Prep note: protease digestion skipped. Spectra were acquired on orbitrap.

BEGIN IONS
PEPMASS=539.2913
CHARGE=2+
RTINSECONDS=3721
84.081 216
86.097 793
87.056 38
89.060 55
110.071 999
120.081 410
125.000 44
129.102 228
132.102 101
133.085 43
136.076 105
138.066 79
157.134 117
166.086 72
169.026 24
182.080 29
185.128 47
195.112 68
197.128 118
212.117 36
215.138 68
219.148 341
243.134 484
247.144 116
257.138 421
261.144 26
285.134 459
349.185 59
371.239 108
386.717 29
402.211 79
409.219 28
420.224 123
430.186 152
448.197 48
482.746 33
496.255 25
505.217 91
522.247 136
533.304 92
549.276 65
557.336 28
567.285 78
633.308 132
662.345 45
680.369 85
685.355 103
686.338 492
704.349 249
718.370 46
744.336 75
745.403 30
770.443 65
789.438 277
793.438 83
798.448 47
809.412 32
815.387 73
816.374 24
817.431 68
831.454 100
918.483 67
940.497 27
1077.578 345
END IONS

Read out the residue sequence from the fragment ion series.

Precursor at m/z 539.2913 and 2+, hence neutral mass 1076.568 Da.

With water plus a proton (19.018) as the starting point, the y ladder from the C-terminus reads:
y1 132.102: +113.084 = L/I
y2 261.144: +129.042 = E
y ion 793.438: +532.294 = unidentified residues
y ion 940.497: +147.059 = F
Between the last y ion and the whole peptide (MH+): 137.08 = H

Here is the b series, read from the N-terminus and starting from a proton (1.007):
b2 285.134: +284.127 = a mass that would fit F + H
b3 448.197: +163.063 = Y
b4 505.217: +57.020 = G
b5 633.308: +128.091 = K
b6 704.349: +71.041 = A
b7 817.431: +113.082 = L/I
Subtracting water and the last b ion from MH+: 242.13 = a mass that would fit E + L/I, or K + N

The peptide comes out as HFYGKAIEL, calculated mass 1076.565 Da. The steps do not tell L from I, so the letters chosen there are not shown by the ladders.

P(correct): 0.99
Fragment ions:
y(1) 132.102
y(2) 261.144
y(7) 793.438
y(8) 940.497
b(2) 285.134
b(3) 448.197
b(4) 505.217
b(5) 633.308
b(6) 704.349
b(7) 817.431
b(7)^2 409.219
y(2)-18 243.134
b(3)-18 430.186
b(6)-18 686.338
a(2) 257.138
a(7) 789.438
internal-AI-28 157.134
internal-AI 185.128
internal-YGK 349.185
internal-YGKA 420.224
internal-FYGK 496.255
imm K-17 84.081
imm L/I 86.097
imm H 110.071
imm F 120.081
imm Y 136.076